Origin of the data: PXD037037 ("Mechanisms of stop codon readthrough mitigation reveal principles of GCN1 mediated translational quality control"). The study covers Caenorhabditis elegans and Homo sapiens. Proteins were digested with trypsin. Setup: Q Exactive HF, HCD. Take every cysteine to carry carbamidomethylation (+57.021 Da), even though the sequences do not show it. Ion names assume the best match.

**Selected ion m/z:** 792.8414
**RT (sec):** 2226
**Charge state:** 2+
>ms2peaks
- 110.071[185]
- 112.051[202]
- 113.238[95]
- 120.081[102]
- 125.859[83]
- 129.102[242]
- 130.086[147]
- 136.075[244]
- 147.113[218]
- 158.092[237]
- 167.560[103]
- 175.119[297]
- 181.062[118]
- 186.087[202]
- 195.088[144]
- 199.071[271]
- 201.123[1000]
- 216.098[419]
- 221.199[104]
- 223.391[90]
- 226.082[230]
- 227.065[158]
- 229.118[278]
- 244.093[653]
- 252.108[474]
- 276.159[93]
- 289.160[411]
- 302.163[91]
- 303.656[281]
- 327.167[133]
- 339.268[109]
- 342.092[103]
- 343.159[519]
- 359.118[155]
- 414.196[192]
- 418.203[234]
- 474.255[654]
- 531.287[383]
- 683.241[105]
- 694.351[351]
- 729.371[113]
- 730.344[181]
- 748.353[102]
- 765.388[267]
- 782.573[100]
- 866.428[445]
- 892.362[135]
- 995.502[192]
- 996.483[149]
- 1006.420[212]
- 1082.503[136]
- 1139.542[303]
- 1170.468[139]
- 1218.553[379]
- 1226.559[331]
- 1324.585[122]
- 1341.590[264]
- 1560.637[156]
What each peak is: 136.075 imm Y; 158.092 y_1-NH3; 175.119 y_1; 216.098 a_2; 226.082 b_2-H2O; 227.065 b_2-NH3; 244.093 b_2; 289.160 y_2; 342.092 b_3-NH3; 359.118 b_3; 418.203 y_3; 531.287 y_4; 694.351 y_5; 748.353 y_6-NH3; 765.388 y_6; 866.428 y_7; 1082.503 y_9; 1139.542 y_10; 1226.559 y_11; 1341.590 y_12
Potential peptides:
1. NEDSGSETAYLENR 0.99
Mods: none
Calculated monoisotopic mass: 1583.6700 Da
Precursor error: -1.1 ppm
Share of listed intensity explained: 41%
Bonds covered: 11 of 13
Species: Homo sapiens
Precursor neutral mass: 1583.668 Da
Residues whose order the peaks leave open: N1-E2, S6-E7